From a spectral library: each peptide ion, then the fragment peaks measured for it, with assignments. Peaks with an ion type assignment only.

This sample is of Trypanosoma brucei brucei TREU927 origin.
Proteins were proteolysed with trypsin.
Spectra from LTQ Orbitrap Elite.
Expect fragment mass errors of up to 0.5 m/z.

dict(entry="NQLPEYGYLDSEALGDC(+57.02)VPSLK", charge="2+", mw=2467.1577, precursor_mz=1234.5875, masses=[1057.3, 1503.9, 875.5, 444.3, 1114.0, 1390.9, 1723.9, 1725.0, 988.9, 1059.8, 1048.3, 818.6, 1275.8, 1391.9, 1409.8, 745.4, 1061.6, 876.5, 1651.1, 1060.9, 1576.9, 1188.8, 989.8, 1078.7, 1887.1, 1594.9, 445.4, 1276.8, 1594.0, 703.4, 1888.1, 356.5, 1577.8, 1575.9, 1926.2], heights=[100, 32, 29, 28, 27, 26, 22, 21, 21, 18, 16, 16, 14, 14, 14, 12, 12, 10, 10, 10, 9, 8, 8, 7, 7, 7, 6, 6, 6, 6, 6, 5, 5, 5, 5], annotation=["y19^2", "y14", "y8", "y4", "y20^2", "y13", "y16", "y16 13C", "y9", "y10", "y19-H2O^2", "y7", "y12", "y13 13C", "b12", "b6", "b9-NH3", "y8 13C", "b15", "y10 13C", "b14-NH3", "y11", "y9 13C", "b9", "y17", "b14 13C", "y4 13C", "y12 13C", "b14", "y6", "y17 13C", "b3", "b14-NH3 13C", "b14-H2O", "b17"])
ID confidence: 0.99